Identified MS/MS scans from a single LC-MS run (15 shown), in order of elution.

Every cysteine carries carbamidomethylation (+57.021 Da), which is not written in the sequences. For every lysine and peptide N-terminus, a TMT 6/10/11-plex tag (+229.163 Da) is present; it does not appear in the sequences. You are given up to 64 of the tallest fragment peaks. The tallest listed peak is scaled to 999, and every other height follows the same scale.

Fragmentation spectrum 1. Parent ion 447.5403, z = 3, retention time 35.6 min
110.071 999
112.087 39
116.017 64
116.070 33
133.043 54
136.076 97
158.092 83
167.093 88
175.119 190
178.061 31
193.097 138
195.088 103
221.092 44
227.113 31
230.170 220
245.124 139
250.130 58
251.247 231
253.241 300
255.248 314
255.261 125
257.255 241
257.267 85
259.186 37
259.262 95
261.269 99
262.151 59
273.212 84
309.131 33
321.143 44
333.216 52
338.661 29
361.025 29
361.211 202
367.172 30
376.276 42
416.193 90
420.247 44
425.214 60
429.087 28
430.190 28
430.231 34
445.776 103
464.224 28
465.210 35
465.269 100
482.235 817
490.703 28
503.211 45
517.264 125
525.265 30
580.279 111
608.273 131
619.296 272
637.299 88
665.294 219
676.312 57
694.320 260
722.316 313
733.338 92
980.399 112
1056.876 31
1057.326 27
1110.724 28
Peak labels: 175.119 -> y1 +R, 262.151 -> y2 +S, 425.214 -> y3 +Y, 482.235 -> y4 +G, 619.296 -> y5 +H, 676.312 -> y6 +G, 338.661 -> y6^2, 733.338 -> y7 +G, 367.172 -> y7^2, 980.399 -> y9 +SC, 490.703 -> y9^2, 361.211 -> b1 +M, 608.273 -> b3 +SC, 665.294 -> b4 +G, 722.316 -> b5 +G, 430.190 -> b6^2 +H, 158.092 -> y1-NH3, 245.124 -> y2-NH3, 464.224 -> y4-H2O, 465.210 -> y4-NH3, 430.231 -> b2-H2O, 333.216 -> a1, 420.247 -> a2, 580.279 -> a3, 637.299 -> a4, 694.320 -> a5, 167.093 -> internal-GH-CO, 193.097 -> internal-GY-CO, 195.088 -> internal-GH, 221.092 -> internal-GY, 309.131 -> internal-GGHG, 110.071 -> Imm-H, 112.087 -> Imm-R-NH3, 133.043 -> Imm-C(cam), 136.076 -> Imm-Y, 230.170 -> tag ion
Ranking:
#1 MSCGGHGYSR (confident)
Bonds covered: 8 of 9
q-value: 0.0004

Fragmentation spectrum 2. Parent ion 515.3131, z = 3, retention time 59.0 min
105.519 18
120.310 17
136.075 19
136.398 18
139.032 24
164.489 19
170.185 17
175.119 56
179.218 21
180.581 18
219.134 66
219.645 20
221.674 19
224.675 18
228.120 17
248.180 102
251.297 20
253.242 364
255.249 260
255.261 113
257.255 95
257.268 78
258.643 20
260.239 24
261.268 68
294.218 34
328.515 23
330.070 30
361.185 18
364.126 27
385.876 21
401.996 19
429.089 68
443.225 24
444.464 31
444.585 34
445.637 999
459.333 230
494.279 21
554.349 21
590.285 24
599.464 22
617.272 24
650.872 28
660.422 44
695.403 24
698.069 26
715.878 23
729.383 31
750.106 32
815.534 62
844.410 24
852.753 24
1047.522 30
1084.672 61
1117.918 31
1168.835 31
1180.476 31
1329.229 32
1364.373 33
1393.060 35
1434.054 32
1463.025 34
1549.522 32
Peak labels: 175.119 -> y1 +R, 729.383 -> y7, 844.410 -> y8 +D, 294.218 -> b1^2 +K, 815.534 -> b3 +LD, 1084.672 -> b6 +TPA, 443.225 -> y4-NH3
Ranking:
#1 KLDTPAPTSR (probable)
Bonds covered: 5 of 9
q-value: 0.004
Protein: NADPH--cytochrome P450 reductase (POR, A0A3Q2CN51)
Protein positions: 56-65
Protein's organism: Cyprinodon variegatus

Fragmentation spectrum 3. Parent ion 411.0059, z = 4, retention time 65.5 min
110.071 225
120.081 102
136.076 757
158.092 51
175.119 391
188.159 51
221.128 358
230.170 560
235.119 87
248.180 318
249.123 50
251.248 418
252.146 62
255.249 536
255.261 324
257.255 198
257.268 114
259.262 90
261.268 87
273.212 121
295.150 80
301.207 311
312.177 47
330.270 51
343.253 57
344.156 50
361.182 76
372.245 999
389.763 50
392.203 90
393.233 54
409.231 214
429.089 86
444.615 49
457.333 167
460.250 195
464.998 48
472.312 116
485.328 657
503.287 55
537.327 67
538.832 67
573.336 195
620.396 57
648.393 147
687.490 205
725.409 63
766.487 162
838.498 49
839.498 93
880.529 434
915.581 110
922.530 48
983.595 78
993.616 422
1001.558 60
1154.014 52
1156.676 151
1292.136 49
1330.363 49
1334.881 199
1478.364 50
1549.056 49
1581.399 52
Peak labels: 175.119 -> y1 +R, 312.177 -> y2 +H, 409.231 -> y3 +P, 766.487 -> y4 +K, 880.529 -> y5 +N, 993.616 -> y6 +I, 1156.676 -> y7 +Y, 301.207 -> b1 +A, 372.245 -> b2 +A, 485.328 -> b3 +I, 648.393 -> b4 +Y, 158.092 -> y1-NH3, 295.150 -> y2-NH3, 392.203 -> y3-NH3, 273.212 -> a1, 457.333 -> a3, 620.396 -> a4, 235.119 -> internal-PH, 110.071 -> Imm-H, 136.076 -> Imm-Y, 230.170 -> tag ion
Ranking:
#1 AAIYINKPHR (confident)
Bonds covered: 9 of 9
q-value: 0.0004
Protein: Fetuin B (A0A3Q2EC03)
Protein positions: 113-122
Protein's organism: Cyprinodon variegatus

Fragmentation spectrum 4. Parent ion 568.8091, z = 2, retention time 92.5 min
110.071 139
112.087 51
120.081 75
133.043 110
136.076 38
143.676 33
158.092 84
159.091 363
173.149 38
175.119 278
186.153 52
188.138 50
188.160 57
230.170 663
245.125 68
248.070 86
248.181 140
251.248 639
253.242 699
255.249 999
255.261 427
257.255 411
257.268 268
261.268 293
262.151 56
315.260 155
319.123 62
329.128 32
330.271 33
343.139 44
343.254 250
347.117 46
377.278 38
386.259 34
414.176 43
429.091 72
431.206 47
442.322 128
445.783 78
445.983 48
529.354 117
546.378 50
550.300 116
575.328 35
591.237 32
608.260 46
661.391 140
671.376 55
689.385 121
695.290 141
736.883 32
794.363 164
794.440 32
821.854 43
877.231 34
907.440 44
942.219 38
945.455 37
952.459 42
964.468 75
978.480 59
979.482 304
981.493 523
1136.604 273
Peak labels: 175.119 -> y1 +R, 262.151 -> y2 +S, 608.260 -> y4 +CW, 695.290 -> y5 +S, 794.363 -> y6 +V, 343.254 -> b1 +L, 442.322 -> b2 +V, 529.354 -> b3 +S, 689.385 -> b4 +C, 158.092 -> y1-NH3, 245.125 -> y2-NH3, 431.206 -> y3-NH3, 591.237 -> y4-NH3, 671.376 -> b4-H2O, 315.260 -> a1, 661.391 -> a4, 1136.604 -> parent, 112.087 -> Imm-R-NH3, 133.043 -> Imm-C(cam), 159.091 -> Imm-W, 230.170 -> tag ion
Ranking:
#1 LVSCWSR (confident)
Bonds covered: 6 of 6
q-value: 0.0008

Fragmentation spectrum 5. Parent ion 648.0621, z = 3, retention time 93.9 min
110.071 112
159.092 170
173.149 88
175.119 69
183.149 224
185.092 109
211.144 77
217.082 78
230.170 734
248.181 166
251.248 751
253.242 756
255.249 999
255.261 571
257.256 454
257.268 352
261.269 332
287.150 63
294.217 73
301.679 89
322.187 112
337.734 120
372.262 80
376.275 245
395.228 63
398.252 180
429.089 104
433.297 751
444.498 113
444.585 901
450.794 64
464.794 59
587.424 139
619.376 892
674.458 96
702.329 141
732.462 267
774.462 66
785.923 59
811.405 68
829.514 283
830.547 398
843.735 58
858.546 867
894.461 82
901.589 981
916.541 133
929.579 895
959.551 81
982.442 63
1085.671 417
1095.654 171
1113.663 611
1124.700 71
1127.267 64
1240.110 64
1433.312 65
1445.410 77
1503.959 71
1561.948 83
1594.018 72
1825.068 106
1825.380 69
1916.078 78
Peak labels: 376.275 -> y1 +K, 433.297 -> y2 +G, 619.376 -> y3 +W, 732.462 -> y4 +L, 829.514 -> y5 +P, 916.541 -> y6 +S, 587.424 -> b1 +K, 294.217 -> b1^2, 674.458 -> b2 +S, 337.734 -> b2^2, 858.546 -> b4 +PS, 929.579 -> b5 +A, 1113.663 -> b7 +PS, 301.679 -> y3-NH3^2, 1095.654 -> b7-H2O, 830.547 -> a4, 901.589 -> a5, 1085.671 -> a7, 395.228 -> internal-PSPL, 159.092 -> Imm-W, 230.170 -> tag ion
Ranking:
#1 KSPSAPSPLWGK (confident)
Bonds covered: 10 of 11
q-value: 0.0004
Protein: Dol-P-Man:Man(5)GlcNAc(2)-PP-Dol alpha-1,3-mannosyltransferase (A0A3Q2DE59)
Protein positions: 8-19
Protein's organism: Cyprinodon variegatus

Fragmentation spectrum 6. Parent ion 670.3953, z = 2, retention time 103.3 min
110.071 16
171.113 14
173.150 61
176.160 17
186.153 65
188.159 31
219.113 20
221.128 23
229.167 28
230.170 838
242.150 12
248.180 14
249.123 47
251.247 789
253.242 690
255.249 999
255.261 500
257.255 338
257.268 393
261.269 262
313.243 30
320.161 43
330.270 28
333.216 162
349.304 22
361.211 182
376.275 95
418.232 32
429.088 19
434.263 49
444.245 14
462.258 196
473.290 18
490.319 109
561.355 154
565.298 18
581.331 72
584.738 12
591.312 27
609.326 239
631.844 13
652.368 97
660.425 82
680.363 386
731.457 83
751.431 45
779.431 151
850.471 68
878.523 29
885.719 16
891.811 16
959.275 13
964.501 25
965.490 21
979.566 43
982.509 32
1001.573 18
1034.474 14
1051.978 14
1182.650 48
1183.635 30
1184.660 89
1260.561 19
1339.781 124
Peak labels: 376.275 -> y1 +K, 490.319 -> y2 +N, 561.355 -> y3 +A, 660.425 -> y4 +V, 731.457 -> y5 +A, 878.523 -> y6 +F, 361.211 -> b1 +M, 462.258 -> b2 +T, 609.326 -> b3 +F, 680.363 -> b4 +A, 779.431 -> b5 +V, 850.471 -> b6 +A, 473.290 -> y2-NH3, 444.245 -> b2-H2O, 591.312 -> b3-H2O, 333.216 -> a1, 434.263 -> a2, 581.331 -> a3, 652.368 -> a4, 1339.781 -> parent, 242.150 -> internal-AVA, 320.161 -> internal-TFA, 230.170 -> tag ion
Ranking:
#1 MTFAVANK (confident)
Bonds covered: 7 of 7
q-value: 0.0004

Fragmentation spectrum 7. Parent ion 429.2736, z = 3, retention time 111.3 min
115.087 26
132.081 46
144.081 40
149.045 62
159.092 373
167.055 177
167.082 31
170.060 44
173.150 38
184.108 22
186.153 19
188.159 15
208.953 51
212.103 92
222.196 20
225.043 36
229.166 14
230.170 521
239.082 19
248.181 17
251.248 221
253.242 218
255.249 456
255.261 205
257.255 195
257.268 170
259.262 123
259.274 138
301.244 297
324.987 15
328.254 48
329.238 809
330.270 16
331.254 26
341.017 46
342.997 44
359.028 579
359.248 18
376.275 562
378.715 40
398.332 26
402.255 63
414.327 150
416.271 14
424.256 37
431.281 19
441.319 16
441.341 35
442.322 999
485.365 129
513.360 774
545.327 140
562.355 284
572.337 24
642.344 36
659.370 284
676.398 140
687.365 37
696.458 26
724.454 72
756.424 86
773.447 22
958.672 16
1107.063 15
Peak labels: 376.275 -> y1 +K, 562.355 -> y2 +W, 676.398 -> y3 +N, 773.447 -> y4 +P, 329.238 -> b1 +V, 442.322 -> b2 +L, 513.360 -> b3 +A, 724.454 -> b5 +PN, 359.248 -> y1-NH3, 545.327 -> y2-NH3, 659.370 -> y3-NH3, 756.424 -> y4-NH3, 378.715 -> y4-NH3^2, 301.244 -> a1, 414.327 -> a2, 485.365 -> a3, 696.458 -> a5, 184.108 -> internal-PN-CO, 212.103 -> internal-PN, 159.092 -> Imm-W, 230.170 -> tag ion
Ranking:
#1 VLAPNWK (confident)
Bonds covered: 6 of 6
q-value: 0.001
Protein: Small ribosomal subunit protein uS15 (A0A3Q2D2B5)
Protein positions: 134-140
Protein's organism: Cyprinodon variegatus

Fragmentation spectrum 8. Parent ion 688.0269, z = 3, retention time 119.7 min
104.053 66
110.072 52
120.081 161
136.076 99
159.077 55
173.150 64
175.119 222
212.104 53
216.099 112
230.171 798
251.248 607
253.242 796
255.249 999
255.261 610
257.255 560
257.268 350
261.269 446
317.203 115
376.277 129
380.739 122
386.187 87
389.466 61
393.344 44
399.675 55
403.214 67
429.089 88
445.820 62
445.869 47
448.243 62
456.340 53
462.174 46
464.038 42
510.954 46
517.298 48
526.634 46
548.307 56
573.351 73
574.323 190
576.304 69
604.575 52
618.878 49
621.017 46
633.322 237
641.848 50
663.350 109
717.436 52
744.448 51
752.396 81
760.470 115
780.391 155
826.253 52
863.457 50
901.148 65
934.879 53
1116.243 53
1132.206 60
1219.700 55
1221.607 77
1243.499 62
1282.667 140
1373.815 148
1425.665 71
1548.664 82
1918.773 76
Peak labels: 175.119 -> y1 +R, 403.214 -> y3 +PM, 760.470 -> y4 +K, 380.739 -> y4^2, 641.848 -> y8^2, 317.203 -> b1 +S, 448.243 -> b2 +M, 576.304 -> b3 +Q, 633.322 -> b4 +G, 780.391 -> b5 +F, 386.187 -> y3-NH3, 548.307 -> a3, 752.396 -> a5, 104.053 -> Imm-M, 120.081 -> Imm-F, 136.076 -> Imm-Y, 230.171 -> tag ion
Ranking:
#1 SMQGFPFYDKPMR (confident)
Bonds covered: 8 of 12
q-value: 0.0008

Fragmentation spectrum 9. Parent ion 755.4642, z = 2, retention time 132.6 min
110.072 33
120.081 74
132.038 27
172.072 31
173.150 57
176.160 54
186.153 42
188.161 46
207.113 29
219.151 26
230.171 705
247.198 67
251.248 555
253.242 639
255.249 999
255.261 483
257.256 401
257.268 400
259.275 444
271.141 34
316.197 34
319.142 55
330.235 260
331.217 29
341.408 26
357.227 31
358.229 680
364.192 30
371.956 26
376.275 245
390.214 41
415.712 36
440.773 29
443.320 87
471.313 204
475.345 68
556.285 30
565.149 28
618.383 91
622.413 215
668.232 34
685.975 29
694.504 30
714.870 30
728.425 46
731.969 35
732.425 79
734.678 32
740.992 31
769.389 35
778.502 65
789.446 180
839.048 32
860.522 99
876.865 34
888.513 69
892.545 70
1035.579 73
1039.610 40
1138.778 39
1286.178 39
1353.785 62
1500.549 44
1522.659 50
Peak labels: 376.275 -> y1 +K, 475.345 -> y2 +V, 622.413 -> y3 +F, 778.502 -> y5 +GV, 892.545 -> y6 +N, 1039.610 -> y7 +F, 358.229 -> b1 +Q, 471.313 -> b2 +I, 618.383 -> b3 +F, 732.425 -> b4 +N, 789.446 -> b5 +G, 888.513 -> b6 +V, 1035.579 -> b7 +F, 330.235 -> a1, 443.320 -> a2, 860.522 -> a6, 271.141 -> internal-NGV, 319.142 -> internal-FNG, 120.081 -> Imm-F, 230.171 -> tag ion
Ranking:
#1 QIFNGVFVK (confident)
Bonds covered: 8 of 8
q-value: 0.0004
Protein: Large ribosomal subunit protein uL30 (A0A3Q2CRE4)
Protein positions: 113-121
Protein's organism: Cyprinodon variegatus

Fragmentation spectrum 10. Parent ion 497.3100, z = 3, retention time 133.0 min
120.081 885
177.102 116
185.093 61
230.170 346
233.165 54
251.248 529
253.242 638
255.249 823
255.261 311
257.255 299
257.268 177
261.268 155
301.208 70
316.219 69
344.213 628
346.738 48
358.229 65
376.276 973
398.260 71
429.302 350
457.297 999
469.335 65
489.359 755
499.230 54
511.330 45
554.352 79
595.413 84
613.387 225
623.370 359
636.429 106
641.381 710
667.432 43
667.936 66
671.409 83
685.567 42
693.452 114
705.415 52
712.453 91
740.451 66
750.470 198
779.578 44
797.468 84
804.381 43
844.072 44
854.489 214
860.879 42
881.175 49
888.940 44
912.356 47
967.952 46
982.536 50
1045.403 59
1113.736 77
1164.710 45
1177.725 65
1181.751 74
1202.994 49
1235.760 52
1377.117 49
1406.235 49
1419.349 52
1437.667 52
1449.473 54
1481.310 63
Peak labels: 376.276 -> y1 +K, 489.359 -> y2 +L, 636.429 -> y3 +F, 693.452 -> y4 +G, 750.470 -> y5 +G, 344.213 -> b1 +N, 457.297 -> b2 +L, 554.352 -> b3 +P, 641.381 -> b4 +S, 740.451 -> b5 +V, 797.468 -> b6 +G, 854.489 -> b7 +G, 623.370 -> b4-H2O, 316.219 -> a1, 429.302 -> a2, 613.387 -> a4, 712.453 -> a5, 185.093 -> internal-PS, 120.081 -> Imm-F, 230.170 -> tag ion
Ranking:
#1 NLPSVGGFLK (confident)
Bonds covered: 9 of 9
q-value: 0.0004
Protein: Amine oxidase (A0A3Q2DHG4)
Protein positions: 428-437
Protein's organism: Cyprinodon variegatus

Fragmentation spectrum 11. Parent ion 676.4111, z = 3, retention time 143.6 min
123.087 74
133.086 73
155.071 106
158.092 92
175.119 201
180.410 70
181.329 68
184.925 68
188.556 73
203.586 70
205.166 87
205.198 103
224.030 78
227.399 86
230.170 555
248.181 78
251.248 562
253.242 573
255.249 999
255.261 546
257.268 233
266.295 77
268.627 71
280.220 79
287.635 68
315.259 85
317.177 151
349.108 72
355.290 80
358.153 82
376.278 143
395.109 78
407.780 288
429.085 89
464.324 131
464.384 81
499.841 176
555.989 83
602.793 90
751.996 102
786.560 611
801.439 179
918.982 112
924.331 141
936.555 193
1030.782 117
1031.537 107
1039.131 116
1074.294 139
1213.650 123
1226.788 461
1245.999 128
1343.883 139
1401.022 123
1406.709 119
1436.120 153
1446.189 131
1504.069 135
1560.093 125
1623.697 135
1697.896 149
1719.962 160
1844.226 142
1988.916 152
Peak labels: 175.119 -> y1 +R, 801.439 -> y7, 407.780 -> b4^2, 464.324 -> b5^2 +I, 499.841 -> b6^2 +A, 1226.788 -> b8 +ID, 158.092 -> y1-NH3, 230.170 -> tag ion
Ranking:
#1 KGGIIAIDNVLWGGR (probable)
Bonds covered: 5 of 14
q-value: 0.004
Protein: Catechol-O-methyltransferase domain containing 1 (A0A3Q2DIW1)
Protein positions: 199-213
Protein's organism: Cyprinodon variegatus

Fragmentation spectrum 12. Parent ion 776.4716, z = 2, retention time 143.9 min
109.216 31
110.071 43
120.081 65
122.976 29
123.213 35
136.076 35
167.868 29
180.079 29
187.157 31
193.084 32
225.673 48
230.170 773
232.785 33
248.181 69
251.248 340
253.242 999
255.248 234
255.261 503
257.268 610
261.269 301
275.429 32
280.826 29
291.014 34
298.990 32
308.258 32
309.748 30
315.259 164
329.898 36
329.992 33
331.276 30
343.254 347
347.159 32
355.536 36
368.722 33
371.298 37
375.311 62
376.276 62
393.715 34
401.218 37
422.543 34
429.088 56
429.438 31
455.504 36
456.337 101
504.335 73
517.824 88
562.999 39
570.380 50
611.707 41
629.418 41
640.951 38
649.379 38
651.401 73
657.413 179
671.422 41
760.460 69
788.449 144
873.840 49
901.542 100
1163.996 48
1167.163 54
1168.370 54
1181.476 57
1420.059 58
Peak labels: 376.276 -> y1 +K, 504.335 -> y2 +Q, 651.401 -> y3 +F, 343.254 -> b1 +L, 456.337 -> b2 +I, 570.380 -> b3 +N, 657.413 -> b4 +S, 788.449 -> b5 +M, 901.542 -> b6 +I, 315.259 -> a1, 629.418 -> a4, 760.460 -> a5, 120.081 -> Imm-F, 230.170 -> tag ion
Ranking:
#1 LINSMIFQK (confident)
Bonds covered: 8 of 8
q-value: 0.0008
Protein: Mesoderm specific transcript (A0A3Q2CPY6)
Protein positions: 151-159
Protein's organism: Cyprinodon variegatus

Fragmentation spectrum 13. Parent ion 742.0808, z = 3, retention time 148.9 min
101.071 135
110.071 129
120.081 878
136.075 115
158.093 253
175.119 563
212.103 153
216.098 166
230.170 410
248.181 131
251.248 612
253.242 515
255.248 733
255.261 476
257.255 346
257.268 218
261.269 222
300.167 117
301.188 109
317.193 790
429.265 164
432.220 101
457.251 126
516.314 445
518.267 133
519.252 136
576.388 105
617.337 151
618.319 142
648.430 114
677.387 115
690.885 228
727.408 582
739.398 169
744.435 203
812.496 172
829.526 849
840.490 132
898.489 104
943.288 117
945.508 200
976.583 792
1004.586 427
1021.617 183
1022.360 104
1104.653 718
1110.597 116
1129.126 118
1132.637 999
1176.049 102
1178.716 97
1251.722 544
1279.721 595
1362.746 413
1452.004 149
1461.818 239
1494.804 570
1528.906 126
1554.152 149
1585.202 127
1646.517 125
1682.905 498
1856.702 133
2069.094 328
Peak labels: 175.119 -> y1 +R, 317.193 -> y3 +AA, 518.267 -> y5 +SN, 617.337 -> y6 +V, 945.508 -> y9 +TNI, 744.435 -> b4, 429.265 -> b5^2 +I, 1004.586 -> b6 +F, 1132.637 -> b7 +Q, 1279.721 -> b8 +F, 690.885 -> b9^2 +T, 1494.804 -> b10 +N, 158.093 -> y1-NH3, 300.167 -> y3-NH3, 516.314 -> b2-NH3, 727.408 -> b4-NH3, 840.490 -> b5-NH3, 1362.746 -> b9-H2O, 739.398 -> b10-NH3^2, 1104.653 -> a7, 1251.722 -> a8, 212.103 -> internal-PN, 216.098 -> internal-TN, 101.071 -> Imm-Q, 120.081 -> Imm-F, 230.170 -> tag ion
Ranking:
#1 FRPNIFQFTNIVSNAAR (confident)
Bonds covered: 11 of 16
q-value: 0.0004
Protein: Isochorismatase domain containing 2 (A0A3Q2FC95)
Protein positions: 5-21
Protein's organism: Cyprinodon variegatus

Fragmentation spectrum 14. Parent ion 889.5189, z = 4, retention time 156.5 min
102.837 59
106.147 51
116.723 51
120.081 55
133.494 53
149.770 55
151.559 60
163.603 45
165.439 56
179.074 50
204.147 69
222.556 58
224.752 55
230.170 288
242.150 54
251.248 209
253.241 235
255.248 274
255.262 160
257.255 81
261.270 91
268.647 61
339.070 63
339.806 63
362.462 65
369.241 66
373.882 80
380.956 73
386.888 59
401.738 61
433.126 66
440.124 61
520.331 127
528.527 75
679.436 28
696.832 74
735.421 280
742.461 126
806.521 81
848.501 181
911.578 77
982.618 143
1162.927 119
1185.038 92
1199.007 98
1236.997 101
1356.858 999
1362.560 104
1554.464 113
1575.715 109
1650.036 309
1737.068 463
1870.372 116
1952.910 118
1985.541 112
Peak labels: 520.331 -> y3 +GSK, 735.421 -> y5 +SQ, 848.501 -> y6 +L, 742.461 -> b5, 1356.858 -> b9, 1650.036 -> b12 +PPV, 1737.068 -> b13 +S, 230.170 -> tag ion
Ranking:
#1 VQLATSLGKPPVSLLQQCTNILSQGSK (probable)
Bonds covered: 7 of 26
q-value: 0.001
Protein: General vesicular transport factor p115 (A0A3Q2E342)
Protein positions: 463-489
Protein's organism: Cyprinodon variegatus

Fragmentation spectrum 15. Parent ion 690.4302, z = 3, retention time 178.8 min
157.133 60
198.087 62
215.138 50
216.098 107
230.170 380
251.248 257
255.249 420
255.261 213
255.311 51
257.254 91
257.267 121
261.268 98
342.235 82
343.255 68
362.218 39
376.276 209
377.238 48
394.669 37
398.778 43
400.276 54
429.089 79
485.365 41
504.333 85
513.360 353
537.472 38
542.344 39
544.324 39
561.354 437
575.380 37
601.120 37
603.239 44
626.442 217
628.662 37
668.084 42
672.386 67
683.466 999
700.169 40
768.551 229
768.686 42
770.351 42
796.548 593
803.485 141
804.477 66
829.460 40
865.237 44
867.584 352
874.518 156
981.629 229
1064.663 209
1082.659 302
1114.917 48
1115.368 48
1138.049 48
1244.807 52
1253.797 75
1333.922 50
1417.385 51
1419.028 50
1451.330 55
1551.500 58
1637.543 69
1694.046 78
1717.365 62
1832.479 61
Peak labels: 376.276 -> y1 +K, 504.333 -> y2 +Q, 561.354 -> y3 +G, 803.485 -> y5 +IE, 874.518 -> y6 +A, 343.255 -> b1 +L, 400.276 -> b2 +G, 513.360 -> b3 +L, 626.442 -> b4 +L, 683.466 -> b5 +G, 796.548 -> b6 +L, 867.584 -> b7 +A, 981.629 -> b8 +N, 544.324 -> y3-NH3, 672.386 -> y4-H2O, 1064.663 -> b9-H2O, 485.365 -> a3, 768.551 -> a6, 198.087 -> internal-NT-H2O, 215.138 -> internal-TL, 216.098 -> internal-NT, 230.170 -> tag ion
Ranking:
#1 LGLLGLANTLAIEGQK (confident)
Bonds covered: 13 of 15
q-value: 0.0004
Protein: Peroxisomal multifunctional enzyme type 2 (A0A3Q2GPE7)
Protein positions: 167-182
Protein's organism: Cyprinodon variegatus

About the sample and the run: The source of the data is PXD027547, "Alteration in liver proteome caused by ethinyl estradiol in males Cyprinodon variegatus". Source organism: Cyprinodon variegatus. Proteolytic enzyme: trypsin. Source instrument: LTQ Orbitrap Elite.